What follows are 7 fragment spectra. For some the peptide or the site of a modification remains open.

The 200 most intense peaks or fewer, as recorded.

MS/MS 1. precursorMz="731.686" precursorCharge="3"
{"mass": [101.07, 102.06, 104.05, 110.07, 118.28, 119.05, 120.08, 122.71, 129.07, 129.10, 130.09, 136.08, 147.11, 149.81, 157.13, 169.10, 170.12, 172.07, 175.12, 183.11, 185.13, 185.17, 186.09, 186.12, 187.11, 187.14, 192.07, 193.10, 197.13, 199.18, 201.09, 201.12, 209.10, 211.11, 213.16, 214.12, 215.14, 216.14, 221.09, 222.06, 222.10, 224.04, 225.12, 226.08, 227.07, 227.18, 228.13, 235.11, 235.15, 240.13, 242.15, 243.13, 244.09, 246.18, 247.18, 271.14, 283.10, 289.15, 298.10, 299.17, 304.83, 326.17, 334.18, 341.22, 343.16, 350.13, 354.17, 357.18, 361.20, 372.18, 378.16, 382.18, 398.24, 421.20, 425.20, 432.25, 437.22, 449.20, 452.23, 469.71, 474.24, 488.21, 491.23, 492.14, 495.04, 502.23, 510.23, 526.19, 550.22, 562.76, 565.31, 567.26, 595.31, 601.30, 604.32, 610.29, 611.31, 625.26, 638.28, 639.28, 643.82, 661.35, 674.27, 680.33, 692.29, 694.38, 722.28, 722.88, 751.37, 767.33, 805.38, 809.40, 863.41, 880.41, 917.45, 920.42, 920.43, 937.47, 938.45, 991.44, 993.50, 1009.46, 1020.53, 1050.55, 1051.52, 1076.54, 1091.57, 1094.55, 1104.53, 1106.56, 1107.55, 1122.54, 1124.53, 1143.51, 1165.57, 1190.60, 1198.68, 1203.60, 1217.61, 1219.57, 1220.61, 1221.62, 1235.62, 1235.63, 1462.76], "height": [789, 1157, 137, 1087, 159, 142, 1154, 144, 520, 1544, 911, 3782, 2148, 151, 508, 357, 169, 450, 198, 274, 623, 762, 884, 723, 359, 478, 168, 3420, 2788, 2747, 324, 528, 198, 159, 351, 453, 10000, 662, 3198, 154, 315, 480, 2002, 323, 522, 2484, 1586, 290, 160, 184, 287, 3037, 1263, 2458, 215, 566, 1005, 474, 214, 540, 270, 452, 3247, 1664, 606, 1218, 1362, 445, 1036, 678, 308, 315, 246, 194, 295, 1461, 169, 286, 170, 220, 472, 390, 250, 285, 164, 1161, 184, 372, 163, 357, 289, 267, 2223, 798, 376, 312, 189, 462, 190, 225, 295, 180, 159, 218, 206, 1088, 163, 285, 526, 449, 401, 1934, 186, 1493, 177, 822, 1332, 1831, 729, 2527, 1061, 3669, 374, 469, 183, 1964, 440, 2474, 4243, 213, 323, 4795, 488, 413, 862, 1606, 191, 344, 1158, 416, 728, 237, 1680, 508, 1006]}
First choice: GYLAN(-nh3)VNGQQDIQDVYADVK - 55%; GYLANVN(-nh3)GQQDIQDVYADVK - 15%
Assignments, taking the likeliest candidate: 147.11 [y1]; 246.18 [y2]; 361.20 [y3]; 432.25 [y4]; 595.31 [y5]; 694.38 [y6]; 809.40 [y7]; 937.47 [y8]; 1050.55 [y9]; 1165.57 [y10]; 221.09 [b2]; 334.18 [b3]; 502.23 [b5]; 601.30 [b6]; 1143.51 [b11]; 129.10 [y1-H2O]; 130.09 [y1-NH3]; 289.15 [y5-H2O++]; 920.43 [y8-NH3]; 193.10 [a2]; 474.24 [a5]; 271.14 [VNG internal]; 343.16 [QDV internal]; 350.13 [YAD internal]; 357.18 [QDI internal]; 382.18 [AN(-nh3)VN internal]; 449.20 [DVYA internal]; 101.07 [Imm-Q]; 136.08 [Imm-Y]; 222.10 [b2 iso1]; 247.18 [y2 iso1]

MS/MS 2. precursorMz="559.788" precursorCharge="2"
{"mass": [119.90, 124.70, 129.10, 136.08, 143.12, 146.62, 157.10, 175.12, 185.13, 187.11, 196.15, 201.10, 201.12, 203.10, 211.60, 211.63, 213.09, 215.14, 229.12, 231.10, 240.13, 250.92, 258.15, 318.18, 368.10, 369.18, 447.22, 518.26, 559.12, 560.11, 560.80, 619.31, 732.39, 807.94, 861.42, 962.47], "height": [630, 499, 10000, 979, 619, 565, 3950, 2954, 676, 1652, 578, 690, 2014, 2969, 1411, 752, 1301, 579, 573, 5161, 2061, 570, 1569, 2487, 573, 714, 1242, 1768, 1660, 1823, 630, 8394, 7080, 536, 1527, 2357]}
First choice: GVTELTAEE(me)R - 85%; GVTELTAE(me)ER - 5%
PTMs: methylation on E9; Molecular formula: C46H79N13O19; Theoretical neutral mass: 1117.5615 Da; Stretches of unproven order: G1-V2
Assignments, taking the likeliest candidate: 175.12 [y1]; 318.18 [y2]; 447.22 [y3]; 518.26 [y4]; 619.31 [y5]; 732.39 [y6]; 861.42 [y7]; 962.47 [y8]; 157.10 [b2]; 258.15 [b3]; 240.13 [b3-H2O]; 369.18 [b4-H2O]; 129.10 [a2]; 201.12 [VT internal]; 203.10 [TE-CO internal]; 213.09 [TE-H2O internal]; 215.14 [LT internal]; 231.10 [TE internal]

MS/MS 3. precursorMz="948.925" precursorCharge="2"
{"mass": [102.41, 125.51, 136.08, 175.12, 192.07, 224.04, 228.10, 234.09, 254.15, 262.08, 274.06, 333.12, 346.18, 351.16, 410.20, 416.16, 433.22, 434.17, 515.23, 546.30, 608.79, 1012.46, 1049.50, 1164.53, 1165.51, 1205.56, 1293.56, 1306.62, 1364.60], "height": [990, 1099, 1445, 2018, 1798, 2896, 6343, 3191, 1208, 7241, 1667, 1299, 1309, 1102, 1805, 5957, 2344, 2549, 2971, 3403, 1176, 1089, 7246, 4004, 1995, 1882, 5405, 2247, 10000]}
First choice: SC[+71.0371]ATVAEN[+0.9840]GMSIDLSGNR - 90%
Assignments: 175.12 [y1]; 346.18 [y3]; 433.22 [y4]; 546.30 [y5]; 1049.50 [y10]; 1164.53 [y11]; 1293.56 [y12]; 1364.60 [y13]; 262.08 [b2]; 333.12 [b3]; 434.17 [b4]; 416.16 [b4-H2O]; 515.23 [b5-H2O]; 234.09 [a2]

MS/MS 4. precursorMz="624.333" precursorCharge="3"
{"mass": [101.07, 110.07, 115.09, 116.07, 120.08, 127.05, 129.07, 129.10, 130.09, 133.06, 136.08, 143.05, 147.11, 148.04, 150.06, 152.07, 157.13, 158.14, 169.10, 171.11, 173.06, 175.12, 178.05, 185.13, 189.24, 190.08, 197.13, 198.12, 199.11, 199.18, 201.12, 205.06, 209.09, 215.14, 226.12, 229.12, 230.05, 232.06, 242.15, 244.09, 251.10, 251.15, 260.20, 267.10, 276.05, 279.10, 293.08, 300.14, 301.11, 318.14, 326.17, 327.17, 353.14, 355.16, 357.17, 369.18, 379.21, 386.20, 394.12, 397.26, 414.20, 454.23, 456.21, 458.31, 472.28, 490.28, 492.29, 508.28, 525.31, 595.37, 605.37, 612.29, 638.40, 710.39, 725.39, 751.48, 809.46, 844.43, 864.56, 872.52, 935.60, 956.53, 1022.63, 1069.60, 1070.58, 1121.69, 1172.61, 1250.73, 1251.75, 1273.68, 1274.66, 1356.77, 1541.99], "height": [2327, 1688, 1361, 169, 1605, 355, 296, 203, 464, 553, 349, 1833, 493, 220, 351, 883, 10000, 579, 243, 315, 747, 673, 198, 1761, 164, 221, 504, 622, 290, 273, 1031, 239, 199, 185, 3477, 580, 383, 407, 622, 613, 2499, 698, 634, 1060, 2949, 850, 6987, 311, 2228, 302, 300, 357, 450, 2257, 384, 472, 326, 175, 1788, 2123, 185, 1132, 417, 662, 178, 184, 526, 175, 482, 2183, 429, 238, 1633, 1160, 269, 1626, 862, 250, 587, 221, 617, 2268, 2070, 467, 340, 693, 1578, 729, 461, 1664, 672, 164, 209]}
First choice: IGDQLTC[+71.0371]IFVDHGLLR - 90%
Assignments: 175.12 [y1]; 458.31 [y4]; 595.37 [y5]; 710.39 [y6]; 809.46 [y7]; 956.53 [y8]; 171.11 [b2]; 414.20 [b4]; 386.20 [a4]; 101.07 [Imm-Q]; 110.07 [Imm-H]; 120.08 [Imm-F]

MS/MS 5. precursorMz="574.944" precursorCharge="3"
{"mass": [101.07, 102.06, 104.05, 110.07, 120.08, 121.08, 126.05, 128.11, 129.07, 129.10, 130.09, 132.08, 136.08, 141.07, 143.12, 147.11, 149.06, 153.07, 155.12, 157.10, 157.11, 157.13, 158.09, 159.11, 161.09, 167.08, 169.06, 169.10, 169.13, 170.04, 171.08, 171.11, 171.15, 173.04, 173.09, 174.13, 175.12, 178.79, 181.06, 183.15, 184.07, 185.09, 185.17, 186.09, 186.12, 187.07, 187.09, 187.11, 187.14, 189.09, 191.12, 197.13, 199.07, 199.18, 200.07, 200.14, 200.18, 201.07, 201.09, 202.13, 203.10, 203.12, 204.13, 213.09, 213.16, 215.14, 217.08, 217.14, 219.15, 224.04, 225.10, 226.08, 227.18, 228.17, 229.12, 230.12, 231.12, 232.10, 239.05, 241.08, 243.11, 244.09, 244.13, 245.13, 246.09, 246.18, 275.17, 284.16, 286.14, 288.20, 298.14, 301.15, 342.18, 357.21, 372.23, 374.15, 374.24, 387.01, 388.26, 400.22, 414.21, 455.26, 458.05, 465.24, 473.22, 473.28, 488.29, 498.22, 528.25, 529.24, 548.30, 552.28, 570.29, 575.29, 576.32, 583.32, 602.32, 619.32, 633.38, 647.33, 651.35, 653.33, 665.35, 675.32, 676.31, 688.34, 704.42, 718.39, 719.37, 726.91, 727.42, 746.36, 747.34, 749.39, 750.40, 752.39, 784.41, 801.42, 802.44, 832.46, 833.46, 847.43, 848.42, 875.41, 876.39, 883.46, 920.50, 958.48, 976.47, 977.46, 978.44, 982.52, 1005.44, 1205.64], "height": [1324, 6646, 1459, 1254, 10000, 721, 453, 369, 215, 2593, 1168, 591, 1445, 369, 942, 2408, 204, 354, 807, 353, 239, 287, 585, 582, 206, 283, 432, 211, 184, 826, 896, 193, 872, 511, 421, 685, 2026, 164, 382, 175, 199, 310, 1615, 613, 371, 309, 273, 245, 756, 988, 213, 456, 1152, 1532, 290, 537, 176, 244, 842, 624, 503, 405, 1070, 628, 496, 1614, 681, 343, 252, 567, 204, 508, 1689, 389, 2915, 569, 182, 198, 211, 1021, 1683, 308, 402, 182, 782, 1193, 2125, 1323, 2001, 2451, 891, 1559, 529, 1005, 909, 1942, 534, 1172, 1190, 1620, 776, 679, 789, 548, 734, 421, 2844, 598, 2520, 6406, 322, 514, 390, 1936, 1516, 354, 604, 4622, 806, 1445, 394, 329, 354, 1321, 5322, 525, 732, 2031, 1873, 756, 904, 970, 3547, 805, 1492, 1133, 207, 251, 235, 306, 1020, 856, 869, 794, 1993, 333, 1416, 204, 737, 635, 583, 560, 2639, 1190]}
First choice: RQEN(deam)FAEEVMNQVK - 95%
PTMs: deamidation on N4; Molecular formula: C72H115N21O26S; Theoretical neutral mass: 1721.8043 Da; Stretches of unproven order: R1-E3
Assignments: 147.11 [y1]; 246.18 [y2]; 374.24 [y3]; 488.29 [y4]; 619.32 [y5]; 718.39 [y6]; 847.43 [y7]; 976.47 [y8]; 414.21 [b3]; 529.24 [b4]; 676.31 [b5]; 747.34 [b6]; 876.39 [b7]; 1005.44 [b8]; 129.10 [y1-H2O]; 130.09 [y1-NH3]; 228.17 [y2-H2O]; 357.21 [y3-NH3]; 958.48 [y8-H2O]; 342.18 [NQV internal]; 374.15 [MNQ internal]; 473.22 [VMNQ internal]; 101.07 [Imm-Q]; 102.06 [Imm-E]; 104.05 [Imm-M]; 120.08 [Imm-F]; 121.08 [Imm-F iso1]

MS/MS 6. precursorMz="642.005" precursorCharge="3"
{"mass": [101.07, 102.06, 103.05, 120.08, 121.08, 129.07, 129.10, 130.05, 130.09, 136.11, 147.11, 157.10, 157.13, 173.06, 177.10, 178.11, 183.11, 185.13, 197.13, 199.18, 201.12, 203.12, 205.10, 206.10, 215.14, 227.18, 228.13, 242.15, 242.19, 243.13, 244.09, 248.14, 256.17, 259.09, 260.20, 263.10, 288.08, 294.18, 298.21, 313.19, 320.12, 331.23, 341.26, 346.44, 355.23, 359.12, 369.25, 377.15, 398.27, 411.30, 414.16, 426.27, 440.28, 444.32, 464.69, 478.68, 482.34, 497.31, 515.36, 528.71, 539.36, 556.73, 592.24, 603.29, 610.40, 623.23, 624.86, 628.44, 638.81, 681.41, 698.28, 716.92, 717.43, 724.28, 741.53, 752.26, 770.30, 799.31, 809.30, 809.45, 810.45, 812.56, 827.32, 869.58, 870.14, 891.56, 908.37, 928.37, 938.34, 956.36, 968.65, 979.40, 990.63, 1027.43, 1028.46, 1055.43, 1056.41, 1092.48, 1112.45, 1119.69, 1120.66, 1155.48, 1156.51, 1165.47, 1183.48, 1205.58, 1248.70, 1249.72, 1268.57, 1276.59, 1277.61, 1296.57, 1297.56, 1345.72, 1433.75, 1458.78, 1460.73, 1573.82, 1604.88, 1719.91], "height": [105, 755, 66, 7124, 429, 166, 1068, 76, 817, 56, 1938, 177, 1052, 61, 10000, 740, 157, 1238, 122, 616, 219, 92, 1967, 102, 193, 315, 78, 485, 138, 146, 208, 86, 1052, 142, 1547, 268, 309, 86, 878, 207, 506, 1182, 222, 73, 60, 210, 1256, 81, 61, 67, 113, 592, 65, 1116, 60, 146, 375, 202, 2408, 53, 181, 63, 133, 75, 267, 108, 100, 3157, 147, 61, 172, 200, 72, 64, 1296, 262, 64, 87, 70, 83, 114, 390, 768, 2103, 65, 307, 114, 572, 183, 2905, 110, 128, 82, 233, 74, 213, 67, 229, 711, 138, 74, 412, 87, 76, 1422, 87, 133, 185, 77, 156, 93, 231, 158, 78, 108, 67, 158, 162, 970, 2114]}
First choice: GFDGDALEEVGAIIALALK with a sodium ion in place of a proton (+21.982 Da) (unlocalised) - 90%
Assignments: 147.11 [y1]; 260.20 [y2]; 331.23 [y3]; 444.32 [y4]; 515.36 [y5]; 628.44 [y6]; 741.53 [y7]; 812.56 [y8]; 869.58 [y9]; 968.65 [y10]; 624.86 [y12++]; 681.41 [y13++]; 716.92 [y14++]; 1604.88 [y16]; 1719.91 [y17]; 205.10 [b2]; 320.12 [b3]; 377.15 [b4]; 827.32 [b8]; 956.36 [b9]; 1055.43 [b10]; 1112.45 [b11]; 1183.48 [b12]; 1296.57 [b13]; 129.10 [y1-H2O]; 130.09 [y1-NH3]; 242.19 [y2-H2O]; 398.27 [y8-NH3++]; 1165.47 [b12-H2O]; 177.10 [a2]; 928.37 [a9]; 1027.43 [a10]; 101.07 [GA-CO internal]; 129.07 [GA internal]; 157.10 [VG internal]; 157.13 [AL-CO internal]; 173.06 [DG internal]; 185.13 [AL internal]; 199.18 [II-CO internal]; 227.18 [II internal]; 228.13 [VGA internal]; 242.15 [GAI internal]; 244.09 [GDA internal]; 256.17 [ALA internal]; 263.10 [FD internal]; 288.08 [DGD internal]; 298.21 [AII internal]; 355.23 [GAII internal]; 359.12 [DGDA internal]; 369.25 [AIIA internal]; 411.30 [IIAL internal]; 102.06 [Imm-E]; 120.08 [Imm-F]; 121.08 [Imm-F iso1]; 178.11 [a2 iso1]; 206.10 [b2 iso1]; 717.43 [y14++ iso1]

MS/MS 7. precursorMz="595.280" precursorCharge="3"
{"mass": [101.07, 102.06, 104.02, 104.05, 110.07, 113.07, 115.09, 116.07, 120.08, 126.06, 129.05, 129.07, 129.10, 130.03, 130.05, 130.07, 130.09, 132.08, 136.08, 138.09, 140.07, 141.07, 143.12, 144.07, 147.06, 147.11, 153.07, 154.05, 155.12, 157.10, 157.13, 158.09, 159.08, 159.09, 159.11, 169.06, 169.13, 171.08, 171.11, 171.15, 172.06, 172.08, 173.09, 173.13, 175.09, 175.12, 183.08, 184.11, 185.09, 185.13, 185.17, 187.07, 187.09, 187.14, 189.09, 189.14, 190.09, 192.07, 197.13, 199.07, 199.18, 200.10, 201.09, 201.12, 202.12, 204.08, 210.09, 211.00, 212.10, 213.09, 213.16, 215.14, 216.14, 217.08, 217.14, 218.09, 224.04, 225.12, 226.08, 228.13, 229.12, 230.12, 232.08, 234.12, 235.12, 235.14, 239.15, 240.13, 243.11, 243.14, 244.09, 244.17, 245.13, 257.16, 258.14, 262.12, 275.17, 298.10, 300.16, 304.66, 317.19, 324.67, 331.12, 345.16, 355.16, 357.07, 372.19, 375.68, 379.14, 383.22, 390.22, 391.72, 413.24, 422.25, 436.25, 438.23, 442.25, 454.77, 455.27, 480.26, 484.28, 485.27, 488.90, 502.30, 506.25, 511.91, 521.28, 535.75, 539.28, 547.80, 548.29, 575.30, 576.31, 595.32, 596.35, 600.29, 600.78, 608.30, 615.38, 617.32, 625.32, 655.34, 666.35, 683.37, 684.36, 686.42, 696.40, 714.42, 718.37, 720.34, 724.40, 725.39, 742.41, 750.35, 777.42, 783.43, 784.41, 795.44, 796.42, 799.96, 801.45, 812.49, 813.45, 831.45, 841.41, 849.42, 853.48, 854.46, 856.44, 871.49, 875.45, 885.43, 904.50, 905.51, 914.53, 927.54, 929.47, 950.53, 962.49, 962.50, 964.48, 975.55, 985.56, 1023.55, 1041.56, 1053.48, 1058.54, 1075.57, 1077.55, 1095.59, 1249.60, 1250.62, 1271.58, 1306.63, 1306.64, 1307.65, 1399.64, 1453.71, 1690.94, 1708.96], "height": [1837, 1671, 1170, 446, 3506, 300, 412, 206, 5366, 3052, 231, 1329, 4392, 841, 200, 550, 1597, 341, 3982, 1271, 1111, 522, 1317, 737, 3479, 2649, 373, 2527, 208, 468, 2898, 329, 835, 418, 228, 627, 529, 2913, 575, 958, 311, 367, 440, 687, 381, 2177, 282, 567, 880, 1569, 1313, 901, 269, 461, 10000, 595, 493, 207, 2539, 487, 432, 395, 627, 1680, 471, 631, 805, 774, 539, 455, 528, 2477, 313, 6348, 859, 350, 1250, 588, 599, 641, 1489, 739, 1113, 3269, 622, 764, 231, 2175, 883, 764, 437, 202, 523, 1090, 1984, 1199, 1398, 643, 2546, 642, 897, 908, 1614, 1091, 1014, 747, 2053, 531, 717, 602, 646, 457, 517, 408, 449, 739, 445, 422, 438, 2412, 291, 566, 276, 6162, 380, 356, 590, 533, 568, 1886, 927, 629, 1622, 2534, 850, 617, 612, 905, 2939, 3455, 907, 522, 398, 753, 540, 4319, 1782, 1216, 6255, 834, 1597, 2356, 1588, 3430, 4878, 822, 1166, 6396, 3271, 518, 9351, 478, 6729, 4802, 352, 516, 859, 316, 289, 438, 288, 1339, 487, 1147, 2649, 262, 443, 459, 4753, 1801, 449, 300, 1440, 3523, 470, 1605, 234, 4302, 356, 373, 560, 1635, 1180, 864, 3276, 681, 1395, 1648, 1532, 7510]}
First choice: unknown

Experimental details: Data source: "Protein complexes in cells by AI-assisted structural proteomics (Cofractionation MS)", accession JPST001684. Species sampled: Bacillus subtilis subsp. subtilis str. 168. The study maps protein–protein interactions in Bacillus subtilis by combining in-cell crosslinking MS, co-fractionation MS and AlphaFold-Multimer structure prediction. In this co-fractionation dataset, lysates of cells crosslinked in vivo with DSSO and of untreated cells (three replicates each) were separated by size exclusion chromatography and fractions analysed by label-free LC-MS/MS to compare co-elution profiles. Protease for the digest: trypsin. Instrument = Q Exactive.